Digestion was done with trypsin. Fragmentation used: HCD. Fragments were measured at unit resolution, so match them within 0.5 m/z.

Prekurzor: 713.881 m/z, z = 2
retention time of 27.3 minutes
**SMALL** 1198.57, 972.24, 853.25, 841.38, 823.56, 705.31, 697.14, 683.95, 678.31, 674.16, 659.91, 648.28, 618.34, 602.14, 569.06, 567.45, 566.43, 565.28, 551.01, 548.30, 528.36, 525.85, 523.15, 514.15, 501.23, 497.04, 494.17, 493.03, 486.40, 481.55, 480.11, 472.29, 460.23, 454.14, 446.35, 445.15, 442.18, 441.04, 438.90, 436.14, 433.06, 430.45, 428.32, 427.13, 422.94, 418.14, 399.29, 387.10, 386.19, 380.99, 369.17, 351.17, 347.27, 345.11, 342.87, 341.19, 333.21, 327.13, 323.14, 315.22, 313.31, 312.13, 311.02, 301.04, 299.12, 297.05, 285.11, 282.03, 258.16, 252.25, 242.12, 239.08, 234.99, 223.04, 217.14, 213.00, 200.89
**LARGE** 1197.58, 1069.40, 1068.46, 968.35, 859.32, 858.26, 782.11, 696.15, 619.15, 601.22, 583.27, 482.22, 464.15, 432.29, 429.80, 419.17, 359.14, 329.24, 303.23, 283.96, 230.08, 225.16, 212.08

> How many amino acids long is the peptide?
It contains 12 residues.

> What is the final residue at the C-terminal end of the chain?
R, that is, arginine.

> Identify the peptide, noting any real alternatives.
KTEPLPLTDEQR
Est. probability: 99%

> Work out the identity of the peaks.
y2 303.23, y3 432.29, y5 648.28, y7 858.26, y7(2+) 429.80, y8(2+) 486.40, y9 1068.46, y10 1197.58, b2 230.08, b3 359.14, y7-17 841.38, y9-18(2+) 525.85, b2-18 212.08, b3-18 341.19, y7 iso1 859.32, y9 iso1 1069.40, y10 iso1 1198.57

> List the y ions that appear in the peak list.
y2, y3, y5, y7, y8, y9 and y10.

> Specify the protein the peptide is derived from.
Replication restart protein PriA (priA, P94461), residues 262 to 273.

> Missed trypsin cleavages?
1 found, after K1.